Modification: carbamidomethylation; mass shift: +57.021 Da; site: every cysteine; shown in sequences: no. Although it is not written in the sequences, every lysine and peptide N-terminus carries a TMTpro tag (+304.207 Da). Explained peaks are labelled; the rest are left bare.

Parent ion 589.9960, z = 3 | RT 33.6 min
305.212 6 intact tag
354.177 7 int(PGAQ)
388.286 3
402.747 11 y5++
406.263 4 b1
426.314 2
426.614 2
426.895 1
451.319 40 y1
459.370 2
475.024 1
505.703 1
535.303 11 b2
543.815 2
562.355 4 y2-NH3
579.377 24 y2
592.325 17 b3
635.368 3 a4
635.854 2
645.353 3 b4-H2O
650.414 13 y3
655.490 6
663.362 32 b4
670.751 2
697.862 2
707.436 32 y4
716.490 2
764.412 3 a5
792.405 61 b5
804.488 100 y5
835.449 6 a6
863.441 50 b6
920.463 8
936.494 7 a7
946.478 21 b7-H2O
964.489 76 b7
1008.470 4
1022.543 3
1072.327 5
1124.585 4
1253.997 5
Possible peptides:
1. TEGAEATPGAQK (0.99)
Share of listed intensity explained: 90%; Source protein: Gamma-interferon-inducible protein 16 (IFI16, Q16666); Species: Homo sapiens; Order taken from the database: none

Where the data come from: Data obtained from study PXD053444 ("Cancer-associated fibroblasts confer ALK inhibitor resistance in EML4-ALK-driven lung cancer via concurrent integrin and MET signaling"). Sample origin: Homo sapiens. Recorded for this sample: run type: fraction series; extract: whole proteome (no phospho-enrichment); tmt channels: vehicle (DMSO) or ALK inhibitor (AL1), monoculture or coculture with fibroblasts, 4 replicates each; fraction: 08. Proteins were digested with trypsin. MS instrument: Q Exactive.